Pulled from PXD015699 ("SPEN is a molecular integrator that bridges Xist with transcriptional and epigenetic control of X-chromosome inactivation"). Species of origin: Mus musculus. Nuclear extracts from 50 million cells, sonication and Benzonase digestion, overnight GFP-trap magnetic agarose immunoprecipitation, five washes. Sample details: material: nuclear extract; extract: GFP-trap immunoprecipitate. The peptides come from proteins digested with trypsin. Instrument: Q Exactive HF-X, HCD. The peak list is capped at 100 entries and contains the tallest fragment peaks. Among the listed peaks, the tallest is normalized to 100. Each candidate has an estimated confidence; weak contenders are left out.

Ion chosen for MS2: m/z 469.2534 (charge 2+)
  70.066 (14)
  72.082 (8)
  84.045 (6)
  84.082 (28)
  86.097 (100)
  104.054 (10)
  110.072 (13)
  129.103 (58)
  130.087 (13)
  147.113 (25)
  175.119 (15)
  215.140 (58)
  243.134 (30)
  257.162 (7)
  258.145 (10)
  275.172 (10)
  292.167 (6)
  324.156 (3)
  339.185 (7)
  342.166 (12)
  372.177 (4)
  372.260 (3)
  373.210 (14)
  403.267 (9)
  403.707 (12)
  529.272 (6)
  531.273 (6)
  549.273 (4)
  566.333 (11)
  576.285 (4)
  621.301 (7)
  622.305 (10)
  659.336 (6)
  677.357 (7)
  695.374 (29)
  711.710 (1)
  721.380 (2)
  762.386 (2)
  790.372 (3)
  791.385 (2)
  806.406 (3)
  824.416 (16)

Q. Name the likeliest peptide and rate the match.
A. LEEYKQK [99%]

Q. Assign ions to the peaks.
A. 84.045 imm E-H2O; 84.082 imm K-NH3; 86.097 imm L/I; 129.103 y1-H2O; 130.087 y1-NH3; 147.113 y1; 215.140 a2; 243.134 b2; 257.162 y2-H2O; 258.145 y2-NH3; 275.172 y2; 292.167 int YK; 339.185 y5-H2O^2+; 372.177 b3; 403.267 y3; 403.707 y6-H2O^2+; 566.333 y4; 677.357 y5-H2O; 695.374 y5; 806.406 y6-H2O; 824.416 y6

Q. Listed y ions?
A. y1, y2, y3, y4, y5 and y6.

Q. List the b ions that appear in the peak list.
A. b2 and b3.

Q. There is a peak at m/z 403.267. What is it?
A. The signal at m/z 403.267 is annotated y3: the last 3 residues (KQK), charge 1+.